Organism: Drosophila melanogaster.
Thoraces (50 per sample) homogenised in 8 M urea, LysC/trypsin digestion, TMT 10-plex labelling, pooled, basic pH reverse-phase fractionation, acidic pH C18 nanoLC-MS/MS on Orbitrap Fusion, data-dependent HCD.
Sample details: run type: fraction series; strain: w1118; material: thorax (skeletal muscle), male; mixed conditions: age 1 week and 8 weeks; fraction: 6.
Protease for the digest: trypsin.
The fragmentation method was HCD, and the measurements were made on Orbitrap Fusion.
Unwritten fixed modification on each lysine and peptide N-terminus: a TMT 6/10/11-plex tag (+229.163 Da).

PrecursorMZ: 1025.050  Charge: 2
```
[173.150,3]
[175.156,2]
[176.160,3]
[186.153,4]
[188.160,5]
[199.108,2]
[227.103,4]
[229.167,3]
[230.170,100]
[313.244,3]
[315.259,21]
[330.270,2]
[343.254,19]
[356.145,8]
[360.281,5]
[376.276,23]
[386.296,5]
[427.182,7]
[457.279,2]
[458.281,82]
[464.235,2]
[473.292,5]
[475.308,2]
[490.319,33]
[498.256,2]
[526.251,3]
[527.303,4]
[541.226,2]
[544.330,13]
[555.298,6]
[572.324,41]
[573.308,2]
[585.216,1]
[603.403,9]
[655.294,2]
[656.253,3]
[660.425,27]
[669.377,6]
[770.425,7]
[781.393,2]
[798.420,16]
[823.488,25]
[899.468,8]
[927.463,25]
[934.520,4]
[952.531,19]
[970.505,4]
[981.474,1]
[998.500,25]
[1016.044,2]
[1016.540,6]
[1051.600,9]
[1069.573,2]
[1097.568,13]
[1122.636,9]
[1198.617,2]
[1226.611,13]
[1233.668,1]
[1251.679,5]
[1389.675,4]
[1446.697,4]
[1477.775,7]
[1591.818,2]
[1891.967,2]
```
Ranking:
  IDNPEEAVEYGINK: confident
Modifications: only the fixed ones
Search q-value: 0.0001
Protein match: Hulk, isoform F (hlk, E1JGY6)
Protein positions: 437-450
Species: Drosophila melanogaster
Order not shown by the fragments: none
Assignments:
376.276,y1
490.319,y2
603.403,y3
660.425,y4
823.488,y5
952.531,y6
1051.600,y7
1122.636,y8
1251.679,y9
1477.775,y11
1591.818,y12
343.254,b1
458.281,b2
572.324,b3
669.377,b4
798.420,b5
927.463,b6
998.500,b7
1097.568,b8
1226.611,b9
1389.675,b10
1446.697,b11
473.292,y2-NH3
934.520,y6-H2O
1233.668,y9-H2O
555.298,b3-NH3
781.393,b5-NH3
981.474,b7-NH3
315.259,a1
544.330,a3
770.425,a5
899.468,a6
970.505,a7
1069.573,a8
1198.617,a9
1016.044,precursor-H2O^2
1016.540,precursor-NH3^2
199.108,internal PE-CO
227.103,internal PE
356.145,internal PEE
427.182,internal PEEA
526.251,internal PEEAV
655.294,internal PEEAVE
230.170,cleaved tag